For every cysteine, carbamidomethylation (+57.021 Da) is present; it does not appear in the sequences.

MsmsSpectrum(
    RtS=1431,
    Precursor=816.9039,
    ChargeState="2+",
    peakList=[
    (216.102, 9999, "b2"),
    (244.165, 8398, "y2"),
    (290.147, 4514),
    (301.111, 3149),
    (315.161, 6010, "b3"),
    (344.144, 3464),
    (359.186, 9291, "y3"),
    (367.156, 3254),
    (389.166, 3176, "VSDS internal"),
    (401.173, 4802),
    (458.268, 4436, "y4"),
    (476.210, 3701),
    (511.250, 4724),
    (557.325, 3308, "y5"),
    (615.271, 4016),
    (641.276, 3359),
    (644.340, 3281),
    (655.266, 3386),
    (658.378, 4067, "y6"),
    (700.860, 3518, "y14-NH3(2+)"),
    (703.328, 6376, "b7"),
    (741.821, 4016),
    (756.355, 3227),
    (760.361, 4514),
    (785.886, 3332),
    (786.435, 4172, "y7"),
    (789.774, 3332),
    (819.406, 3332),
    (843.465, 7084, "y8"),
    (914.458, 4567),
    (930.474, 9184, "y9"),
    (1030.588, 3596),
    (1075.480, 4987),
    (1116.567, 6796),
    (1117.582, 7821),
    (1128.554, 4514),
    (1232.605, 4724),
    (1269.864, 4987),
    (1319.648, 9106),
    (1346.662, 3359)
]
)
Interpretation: SQVSDSVSGQTVVDPK
Conf.: 99%
PTMs: none
Molecular formula: C67H113N19O28
Monoisotopic mass: 1631.8002 Da
Precursor error: -4.3 ppm
Share of listed intensity explained: 40%
Backbone bonds with an ion: 10 of 15
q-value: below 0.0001
Taxon: Homo sapiens
Measured neutral mass: 1631.793 Da
Cleavage: one end was not made by the enzyme
Stretches of unproven order: S1-Q2, S4-V7, P15-K16

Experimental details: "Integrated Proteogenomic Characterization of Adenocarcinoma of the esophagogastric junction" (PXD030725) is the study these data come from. Sample from Homo sapiens. Experimental condition: material: esophagogastric junction tissue. Proteins were cut into peptides with trypsin. The measurements were made on autoflex.